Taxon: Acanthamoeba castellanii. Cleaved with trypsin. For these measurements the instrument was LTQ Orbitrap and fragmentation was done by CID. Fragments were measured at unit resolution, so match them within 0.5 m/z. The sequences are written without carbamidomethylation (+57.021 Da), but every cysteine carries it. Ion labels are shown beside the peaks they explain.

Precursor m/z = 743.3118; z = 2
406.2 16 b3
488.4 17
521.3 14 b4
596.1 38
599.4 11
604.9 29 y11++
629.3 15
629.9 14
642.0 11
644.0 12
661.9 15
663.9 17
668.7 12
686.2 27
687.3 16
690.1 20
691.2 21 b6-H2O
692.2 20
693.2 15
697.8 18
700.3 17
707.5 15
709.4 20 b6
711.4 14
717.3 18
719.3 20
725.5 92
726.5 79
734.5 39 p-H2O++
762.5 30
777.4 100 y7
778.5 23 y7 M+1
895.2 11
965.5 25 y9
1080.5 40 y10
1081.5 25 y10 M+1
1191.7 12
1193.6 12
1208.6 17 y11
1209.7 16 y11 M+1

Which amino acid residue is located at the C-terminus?
Lysine, K.

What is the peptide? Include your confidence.
NYQDGMSDDEAIK
Estimated confidence: firm, 99%

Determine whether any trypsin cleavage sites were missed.
Missed cleavages: none.

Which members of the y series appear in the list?
y7, y9, y10 and y11.

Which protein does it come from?
Proteasome subunit alpha type (ACA1_174500, L8HGV0), residues 174 to 186.

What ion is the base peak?
At m/z 777.4 the ion is y7, which denotes the last 7 residues (SDDEAIK), charge 1+.